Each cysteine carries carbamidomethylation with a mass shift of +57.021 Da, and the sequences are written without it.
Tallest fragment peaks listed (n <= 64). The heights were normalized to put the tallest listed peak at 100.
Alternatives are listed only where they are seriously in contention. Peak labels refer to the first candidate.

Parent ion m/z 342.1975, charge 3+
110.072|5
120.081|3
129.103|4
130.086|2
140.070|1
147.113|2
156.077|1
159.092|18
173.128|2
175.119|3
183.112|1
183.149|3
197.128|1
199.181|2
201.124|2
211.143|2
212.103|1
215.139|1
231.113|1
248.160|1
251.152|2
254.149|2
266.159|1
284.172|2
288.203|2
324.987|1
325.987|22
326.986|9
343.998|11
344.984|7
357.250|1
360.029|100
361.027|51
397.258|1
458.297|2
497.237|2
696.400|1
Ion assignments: 147.113 is y1, 284.172 is y2, 397.258 is y3, 696.400 is y6, 129.103 is y1-H2O, 130.086 is y1-NH3, 266.159 is y2-H2O, 212.103 is b2-H2O, 497.237 is b5-H2O, 110.072 is imm. H
Candidate sequences:
* QTVADIIHK, strong, 90%
Elemental formula: C45H77N13O14; Theoretical neutral mass: 1023.5713 Da; Neutral mass: 1023.571 Da; Order not fixed by the main ion series: Q1-V3, A4-I6

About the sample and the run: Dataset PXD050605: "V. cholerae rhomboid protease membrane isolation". Sample organism: Vibrio cholerae O1 biovar El Tor str. N16961. Sample details: strain: N16961; material: membrane fraction; fraction: gel band 10. The protease here was trypsin. These spectra were measured on Orbitrap Fusion Lumos.